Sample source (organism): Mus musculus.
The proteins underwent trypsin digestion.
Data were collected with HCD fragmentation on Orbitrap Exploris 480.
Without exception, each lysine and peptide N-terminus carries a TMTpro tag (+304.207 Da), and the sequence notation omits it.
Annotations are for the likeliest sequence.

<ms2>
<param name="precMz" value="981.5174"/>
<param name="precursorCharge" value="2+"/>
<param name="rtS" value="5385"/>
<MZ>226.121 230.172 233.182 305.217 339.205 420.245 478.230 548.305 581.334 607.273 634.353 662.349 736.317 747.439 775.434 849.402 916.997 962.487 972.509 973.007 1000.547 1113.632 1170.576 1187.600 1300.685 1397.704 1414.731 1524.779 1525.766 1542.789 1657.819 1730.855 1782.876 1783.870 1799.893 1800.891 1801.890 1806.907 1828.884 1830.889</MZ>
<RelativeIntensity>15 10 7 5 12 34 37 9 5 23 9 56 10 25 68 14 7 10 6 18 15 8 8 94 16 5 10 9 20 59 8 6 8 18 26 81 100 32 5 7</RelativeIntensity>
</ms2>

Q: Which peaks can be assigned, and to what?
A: {"478.230": "y4", "607.273": "y5 +E", "736.317": "y6 +E", "849.402": "y7 +L", "962.487": "y8 +I", "1187.600": "y10 +PQ", "1300.685": "y11 +L", "1414.731": "y12 +N", "1542.789": "y13 +Q", "420.245": "b1 +D", "548.305": "b2 +Q", "662.349": "b3 +N", "775.434": "b4 +L", "1000.547": "b6 +PQ", "1113.632": "b7 +I", "1170.576": "y10-NH3", "1397.704": "y12-NH3", "1524.779": "y13-H2O", "1525.766": "y13-NH3", "634.353": "a3", "747.439": "a4", "972.509": "parent-H2O^2+", "973.007": "parent-NH3^2+", "226.121": "internal-PQ", "339.205": "internal-LPQ", "581.334": "internal-PQILE", "305.217": "cleaved tag"}

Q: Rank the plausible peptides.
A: DQNLPQILEESRSE, firm

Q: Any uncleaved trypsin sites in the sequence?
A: 1: after R12.

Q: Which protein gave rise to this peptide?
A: Contactin-associated protein 1 (Cntnap1, O54991), residues 1372 to 1385.